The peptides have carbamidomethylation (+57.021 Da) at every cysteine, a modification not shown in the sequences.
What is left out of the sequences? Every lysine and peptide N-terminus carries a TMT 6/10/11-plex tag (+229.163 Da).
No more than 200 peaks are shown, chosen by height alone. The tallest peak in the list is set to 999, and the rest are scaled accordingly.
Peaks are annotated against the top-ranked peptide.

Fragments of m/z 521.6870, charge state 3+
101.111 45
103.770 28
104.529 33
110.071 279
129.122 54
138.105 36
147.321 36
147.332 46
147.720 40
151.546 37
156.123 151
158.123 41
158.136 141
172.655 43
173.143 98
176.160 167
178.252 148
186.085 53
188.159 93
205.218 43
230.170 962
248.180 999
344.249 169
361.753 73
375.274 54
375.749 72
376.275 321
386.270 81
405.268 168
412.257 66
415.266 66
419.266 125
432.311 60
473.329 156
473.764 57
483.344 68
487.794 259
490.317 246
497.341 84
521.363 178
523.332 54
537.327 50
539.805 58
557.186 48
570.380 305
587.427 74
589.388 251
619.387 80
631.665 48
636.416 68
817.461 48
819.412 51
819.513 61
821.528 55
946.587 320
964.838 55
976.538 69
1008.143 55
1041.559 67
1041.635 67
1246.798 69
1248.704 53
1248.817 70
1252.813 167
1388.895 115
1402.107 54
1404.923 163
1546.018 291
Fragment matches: 230.170 = intact tag, 376.275 = y1+, 570.380 = y3+, 110.071 = immonium H, 589.388 = y6++, 473.329 = y2+, 497.341 = b4++, 386.270 = b1+, 619.387 = b3-NH3+, 636.416 = b3+
Top candidate: RLHKPPK, 0.95
Mods: only the fixed ones
Explained intensity: 30%
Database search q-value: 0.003
Protein match: Alpha-actinin-1 (ACTN1, P12814)
Neutral mass: 1562.039 Da

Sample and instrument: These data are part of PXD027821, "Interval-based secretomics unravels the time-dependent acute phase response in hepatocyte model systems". Sample source (organism): Homo sapiens. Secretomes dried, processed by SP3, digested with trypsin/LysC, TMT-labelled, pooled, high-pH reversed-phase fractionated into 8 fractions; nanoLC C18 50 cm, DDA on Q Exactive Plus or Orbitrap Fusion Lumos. Conditions of this sample: material: secretome (cell culture supernatant). Proteins were digested with trypsin.